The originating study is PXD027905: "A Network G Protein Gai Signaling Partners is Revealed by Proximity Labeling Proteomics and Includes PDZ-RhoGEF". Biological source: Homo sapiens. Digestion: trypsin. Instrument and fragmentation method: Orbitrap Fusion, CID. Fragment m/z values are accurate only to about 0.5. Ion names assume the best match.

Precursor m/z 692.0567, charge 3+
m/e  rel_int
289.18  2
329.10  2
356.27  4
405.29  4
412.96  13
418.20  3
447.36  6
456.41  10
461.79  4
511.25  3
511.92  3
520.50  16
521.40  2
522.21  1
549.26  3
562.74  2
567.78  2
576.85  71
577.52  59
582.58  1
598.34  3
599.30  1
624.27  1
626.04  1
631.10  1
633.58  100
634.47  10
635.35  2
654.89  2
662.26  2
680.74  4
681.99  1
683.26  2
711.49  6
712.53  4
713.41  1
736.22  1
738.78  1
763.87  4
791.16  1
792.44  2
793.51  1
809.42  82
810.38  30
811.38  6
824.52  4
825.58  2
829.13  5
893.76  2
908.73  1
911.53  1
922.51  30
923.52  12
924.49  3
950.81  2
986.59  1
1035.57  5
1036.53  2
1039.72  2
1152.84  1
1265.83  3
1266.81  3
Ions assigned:
289.18	y_2
405.29	y_6²⁺
412.96	b_6²⁺
418.20	y_3
456.41	b_7²⁺
461.79	y_7²⁺
511.25	b_8-H2O²⁺
520.50	b_8²⁺
549.26	y_4
576.85	b_9²⁺
598.34	b_4
599.30	b_4 iso1
633.58	b_10²⁺
711.49	b_5
792.44	y_6-NH3
793.51	y_6-NH3 iso1
809.42	y_6
810.38	y_6 iso1
824.52	b_6
825.58	b_6 iso1
829.13	b_13²⁺
922.51	y_7
923.52	y_7 iso1
1035.57	y_8
1036.53	y_8 iso1
1039.72	b_8
1265.83	b_10
1266.81	b_10 iso1
Candidates, best first:
1. (+229.16)-SPALLLSQLLPYMENR, probability 99%
Formula: C91[13C]4H157N22[15N]O26S
Monoisotopic mass: 2073.1495 Da
Mass error: -0.6 ppm
Source protein: Dehydrogenase/reductase SDR family member 2, mitochondrial (DHRS2, Q13268)
Residues: 148-163
Measured neutral mass: 2073.148 Da
Residues the ladder does not order: S1-L4, P11-Y12, N15-R16